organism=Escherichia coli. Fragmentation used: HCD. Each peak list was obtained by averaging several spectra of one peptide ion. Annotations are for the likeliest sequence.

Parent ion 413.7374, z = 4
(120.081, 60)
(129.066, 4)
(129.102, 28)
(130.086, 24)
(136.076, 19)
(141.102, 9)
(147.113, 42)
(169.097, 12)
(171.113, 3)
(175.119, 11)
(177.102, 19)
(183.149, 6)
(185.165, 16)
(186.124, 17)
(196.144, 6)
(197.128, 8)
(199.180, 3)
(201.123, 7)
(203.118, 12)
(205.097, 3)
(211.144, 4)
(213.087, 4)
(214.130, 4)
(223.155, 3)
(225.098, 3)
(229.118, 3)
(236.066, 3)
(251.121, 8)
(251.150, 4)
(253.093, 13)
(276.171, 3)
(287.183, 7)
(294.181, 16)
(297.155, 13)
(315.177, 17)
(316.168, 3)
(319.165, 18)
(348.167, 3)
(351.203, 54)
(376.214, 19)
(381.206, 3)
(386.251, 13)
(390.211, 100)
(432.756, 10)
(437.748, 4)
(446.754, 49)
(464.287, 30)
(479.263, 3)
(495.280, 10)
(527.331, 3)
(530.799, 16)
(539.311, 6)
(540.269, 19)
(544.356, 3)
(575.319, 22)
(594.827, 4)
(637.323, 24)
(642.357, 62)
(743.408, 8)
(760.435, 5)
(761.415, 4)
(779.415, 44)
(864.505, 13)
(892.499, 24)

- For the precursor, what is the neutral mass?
  By the relation M = (m/z − 1.00728) × 4, M is 1650.920 Da.

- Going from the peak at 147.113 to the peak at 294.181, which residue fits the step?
  Peak-to-peak difference 147.068; matches phenylalanine (F), residue mass 147.068.

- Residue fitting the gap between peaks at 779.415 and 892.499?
  Gap: 113.084 | Match: leucine or isoleucine (L/I) | Residue mass: 113.084

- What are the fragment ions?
  147.11 → y1
294.18 → y2
351.20 → y3
464.29 → y4
760.44 → y7
214.13 → b2
315.18 → b3
527.33 → b5
642.36 → b6
779.42 → b7
390.21 → b7++
892.50 → b8
446.75 → b8++
495.28 → b9++
530.80 → b10++
594.83 → b11++
129.10 → y1-H2O
130.09 → y1-NH3
276.17 → y2-H2O
575.32 → y5-NH3
743.41 → y7-NH3
381.21 → b7-H2O++
437.75 → b8-H2O++
287.18 → a3
864.51 → a8
141.10 → int PA-CO
169.10 → int PA
171.11 → int IG
177.10 → int GF-CO
183.15 → int IP-CO
201.12 → int TV
205.10 → int GF
211.14 → int IP
223.16 → int HI-CO
225.10 → int DH-CO
229.12 → int ID
251.15 → int HI
253.09 → int DH
297.16 → int PAQ
479.26 → int IDHI
120.08 → imm(F)

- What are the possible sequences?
  #1 RGTVIDHIPAQIGFK, probability 0.99